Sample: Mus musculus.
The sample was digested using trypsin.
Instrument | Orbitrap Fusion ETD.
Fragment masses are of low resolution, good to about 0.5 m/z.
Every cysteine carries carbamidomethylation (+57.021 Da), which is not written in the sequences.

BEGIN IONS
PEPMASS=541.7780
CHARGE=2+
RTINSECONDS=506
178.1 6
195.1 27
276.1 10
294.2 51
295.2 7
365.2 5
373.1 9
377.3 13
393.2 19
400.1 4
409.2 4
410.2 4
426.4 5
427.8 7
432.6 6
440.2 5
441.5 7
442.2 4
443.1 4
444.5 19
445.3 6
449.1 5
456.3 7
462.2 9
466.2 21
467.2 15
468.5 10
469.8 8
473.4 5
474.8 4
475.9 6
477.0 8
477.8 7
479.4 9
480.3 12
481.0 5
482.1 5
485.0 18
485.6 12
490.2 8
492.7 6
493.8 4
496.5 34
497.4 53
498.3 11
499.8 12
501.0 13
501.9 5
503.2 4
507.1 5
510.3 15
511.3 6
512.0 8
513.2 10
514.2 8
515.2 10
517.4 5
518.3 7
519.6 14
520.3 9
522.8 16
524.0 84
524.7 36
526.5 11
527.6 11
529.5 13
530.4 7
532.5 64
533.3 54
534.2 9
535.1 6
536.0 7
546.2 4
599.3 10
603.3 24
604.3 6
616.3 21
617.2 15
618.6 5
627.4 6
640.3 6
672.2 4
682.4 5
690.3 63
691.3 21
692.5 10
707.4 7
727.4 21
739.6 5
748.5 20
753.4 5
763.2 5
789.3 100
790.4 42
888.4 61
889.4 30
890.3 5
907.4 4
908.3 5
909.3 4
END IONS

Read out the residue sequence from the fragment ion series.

Precursor record: m/z 541.7780 | charge 2+ | neutral mass 1081.541 Da.

y series, C-terminal residue first, counted from water plus a proton (19.018):
y 409.2: +390.2 = a stretch of undetermined residues
y 466.2: +57.0 = G
y 603.3: +137.1 = H
y 690.3: +87.0 = S
y 789.3: +99.0 = V
y 888.4: +99.1 = V
From: last y ion; to: whole peptide (MH+); difference: 194.1 = tentatively G + H, or P + P, order unknown

We read the b series from the N-terminus, starting from a proton (1.007):
b2 195.1: +194.1 = tentatively G + H, or P + P, order unknown
b3 294.2: +99.1 = V
b4 393.2: +99.0 = V
b5 480.3: +87.1 = S
b 908.3: +428.0 = a stretch of undetermined residues
Delta (MH+ - H2O - last b): 156.2 = R

The complement of y 409.2 lies 233.9 from b 908.3: tentatively A + Y, or F + S, or H + P, or M(+15.99) + S, order unknown

Result: [gap 194.1]VVSHG[gap 233.9]R, incomplete where a mass is shown.

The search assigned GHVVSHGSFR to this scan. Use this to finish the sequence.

194.1: GH, 194.080 by calculation
233.9: SF, 234.100 by calculation
Total: 1081.542 Da calculated, 1081.541 Da from the precursor.

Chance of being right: 0.99
Interpreted peaks: b2 (195.1), b3-H2O (276.1), b3 (294.2), a4 (365.2), b4 (393.2), y3 (409.2), b5-H2O (462.2), y4 (466.2), b5 (480.3), y9^2+ (513.2), p-H2O^2+ (532.5), b6-H2O (599.3), y5 (603.3), y5 13C (604.3), y6-H2O (672.2), y6 (690.3), y6 13C (691.3), y7 (789.3), y7 13C (790.4), y8 (888.4), y8 13C (889.4), b9 (908.3)